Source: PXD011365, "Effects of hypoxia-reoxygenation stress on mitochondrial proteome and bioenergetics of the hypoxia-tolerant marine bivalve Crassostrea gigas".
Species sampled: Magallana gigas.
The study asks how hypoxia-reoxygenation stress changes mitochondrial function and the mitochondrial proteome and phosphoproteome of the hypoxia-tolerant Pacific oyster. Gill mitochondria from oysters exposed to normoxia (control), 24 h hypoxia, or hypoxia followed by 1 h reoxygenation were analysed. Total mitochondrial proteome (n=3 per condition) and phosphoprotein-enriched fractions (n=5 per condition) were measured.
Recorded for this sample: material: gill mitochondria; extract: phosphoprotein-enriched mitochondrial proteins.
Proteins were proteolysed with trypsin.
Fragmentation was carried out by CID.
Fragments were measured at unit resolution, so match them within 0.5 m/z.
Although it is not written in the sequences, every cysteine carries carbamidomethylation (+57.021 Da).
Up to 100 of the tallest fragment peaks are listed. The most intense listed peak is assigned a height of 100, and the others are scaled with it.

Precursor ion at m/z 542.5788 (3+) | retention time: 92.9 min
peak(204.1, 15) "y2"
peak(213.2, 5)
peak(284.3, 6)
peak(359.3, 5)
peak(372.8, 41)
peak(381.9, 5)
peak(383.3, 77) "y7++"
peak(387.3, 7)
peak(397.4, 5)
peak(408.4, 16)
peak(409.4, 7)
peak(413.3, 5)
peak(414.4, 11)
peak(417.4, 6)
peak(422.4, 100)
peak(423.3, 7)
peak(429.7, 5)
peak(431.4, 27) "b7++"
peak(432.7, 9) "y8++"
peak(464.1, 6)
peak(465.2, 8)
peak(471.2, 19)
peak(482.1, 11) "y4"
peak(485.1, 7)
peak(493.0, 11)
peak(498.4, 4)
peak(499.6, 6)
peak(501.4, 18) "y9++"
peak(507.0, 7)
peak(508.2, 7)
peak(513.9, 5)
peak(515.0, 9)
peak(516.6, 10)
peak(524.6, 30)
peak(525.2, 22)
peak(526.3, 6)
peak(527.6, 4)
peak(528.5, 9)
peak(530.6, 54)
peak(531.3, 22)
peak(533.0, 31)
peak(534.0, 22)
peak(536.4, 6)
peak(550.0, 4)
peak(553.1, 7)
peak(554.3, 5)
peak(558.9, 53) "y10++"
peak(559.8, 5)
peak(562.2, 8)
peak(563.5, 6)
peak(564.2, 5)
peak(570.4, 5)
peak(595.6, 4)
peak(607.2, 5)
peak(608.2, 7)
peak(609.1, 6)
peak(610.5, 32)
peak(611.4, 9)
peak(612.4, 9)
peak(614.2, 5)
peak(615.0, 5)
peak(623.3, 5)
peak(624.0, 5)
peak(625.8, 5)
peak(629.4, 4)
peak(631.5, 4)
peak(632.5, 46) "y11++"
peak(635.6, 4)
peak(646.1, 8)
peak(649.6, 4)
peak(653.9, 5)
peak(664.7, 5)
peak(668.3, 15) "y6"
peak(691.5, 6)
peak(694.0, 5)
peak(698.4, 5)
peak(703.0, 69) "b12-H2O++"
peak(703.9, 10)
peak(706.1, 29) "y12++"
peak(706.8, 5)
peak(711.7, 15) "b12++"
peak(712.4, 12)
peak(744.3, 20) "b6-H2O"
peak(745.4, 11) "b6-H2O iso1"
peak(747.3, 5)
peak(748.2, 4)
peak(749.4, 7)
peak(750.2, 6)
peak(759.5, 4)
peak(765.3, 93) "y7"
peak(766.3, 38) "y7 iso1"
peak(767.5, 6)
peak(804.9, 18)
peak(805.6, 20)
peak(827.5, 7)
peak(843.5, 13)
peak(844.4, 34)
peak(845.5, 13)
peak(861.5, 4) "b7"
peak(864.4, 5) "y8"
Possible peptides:
1) QSFFDHVPDAYDGK, probability 0.99
Formula: C74H100N18O24
Calculated mass: 1624.7158 Da
Backbone bonds with an ion: 9 of 13
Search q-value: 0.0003
Precursor neutral mass: 1624.715 Da